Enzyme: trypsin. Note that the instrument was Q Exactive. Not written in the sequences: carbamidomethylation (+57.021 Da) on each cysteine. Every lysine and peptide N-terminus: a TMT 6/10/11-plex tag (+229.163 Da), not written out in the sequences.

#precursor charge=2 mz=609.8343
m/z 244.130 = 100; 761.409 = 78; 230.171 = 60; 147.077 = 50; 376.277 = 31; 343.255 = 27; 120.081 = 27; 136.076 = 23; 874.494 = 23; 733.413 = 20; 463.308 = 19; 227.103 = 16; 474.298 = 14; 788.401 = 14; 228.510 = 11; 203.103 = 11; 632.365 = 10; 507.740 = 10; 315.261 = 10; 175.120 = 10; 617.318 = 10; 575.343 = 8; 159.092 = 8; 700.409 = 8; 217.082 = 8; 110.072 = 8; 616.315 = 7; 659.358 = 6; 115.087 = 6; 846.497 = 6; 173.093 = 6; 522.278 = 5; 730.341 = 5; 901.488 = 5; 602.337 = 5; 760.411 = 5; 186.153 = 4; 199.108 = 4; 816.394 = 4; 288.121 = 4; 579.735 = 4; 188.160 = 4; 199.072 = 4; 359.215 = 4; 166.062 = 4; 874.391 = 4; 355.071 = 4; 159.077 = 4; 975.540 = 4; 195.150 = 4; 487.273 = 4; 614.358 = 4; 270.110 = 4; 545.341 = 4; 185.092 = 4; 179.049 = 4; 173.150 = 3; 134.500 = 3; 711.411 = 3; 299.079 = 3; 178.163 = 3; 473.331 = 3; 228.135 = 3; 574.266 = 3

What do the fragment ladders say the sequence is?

The uncharged mass of the precursor at m/z 609.8343 (2+) is 1217.654 Da.

In the b series, reading runs from the N-terminus and begins at a proton (1.007):
b1 343.255: +342.248 = L/I with the terminal +229.16
b2 474.298: +131.043 = M
b3 575.343: +101.045 = T
b4 632.365: +57.022 = G
b5 761.409: +129.044 = E
b6 874.494: +113.085 = L/I
b7 975.540: +101.046 = T
From: last b ion; to: whole peptide (MH+ - H2O); difference: 225.11 = maybe P + Q; order not shown

What the steps support is LMTGELT[gap 225.11]; they leave the rest open. I and L are not distinguished.

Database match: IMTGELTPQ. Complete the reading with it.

225.11: PQ, 225.111 by calculation
The peptide's calculated mass is 1217.653 Da.

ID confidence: very strong
Fragment matches:
m/z 147.077: y1
m/z 159.077: TG internal
m/z 199.108: TP internal
m/z 227.103: y2-NH3
m/z 230.171: whole tag
m/z 244.130: y2
m/z 270.110: TGE-H2O internal
m/z 288.121: TGE internal
m/z 315.261: a1
m/z 343.255: b1
m/z 474.298: b2
m/z 575.343: b3
m/z 614.358: b4-H2O
m/z 632.365: b4
m/z 733.413: a5
m/z 761.409: b5
m/z 846.497: a6
m/z 874.494: b6
m/z 975.540: b7